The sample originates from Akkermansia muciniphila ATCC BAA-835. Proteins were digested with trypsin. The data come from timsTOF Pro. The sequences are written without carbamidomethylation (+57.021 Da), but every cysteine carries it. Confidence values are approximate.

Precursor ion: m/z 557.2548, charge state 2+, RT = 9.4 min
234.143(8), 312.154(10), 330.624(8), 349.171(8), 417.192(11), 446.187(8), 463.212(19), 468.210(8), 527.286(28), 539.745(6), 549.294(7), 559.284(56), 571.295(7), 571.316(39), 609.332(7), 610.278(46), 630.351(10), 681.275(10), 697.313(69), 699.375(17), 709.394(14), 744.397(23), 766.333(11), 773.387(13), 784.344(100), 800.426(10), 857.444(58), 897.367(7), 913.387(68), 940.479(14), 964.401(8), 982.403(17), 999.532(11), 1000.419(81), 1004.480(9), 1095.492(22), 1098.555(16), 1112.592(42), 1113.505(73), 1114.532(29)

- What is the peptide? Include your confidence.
  LSESSFNDSK
Confidence in the match: 0.99

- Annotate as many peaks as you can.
  234.14 y2, 312.15 b3-H2O, 349.17 y3, 417.19 b4, 446.19 y4-NH3, 463.21 y4, 610.28 y5, 697.31 y6, 766.33 y7-H2O, 784.34 y7, 913.39 y8, 982.40 y9-H2O, 1000.42 y9, 1113.51 precursor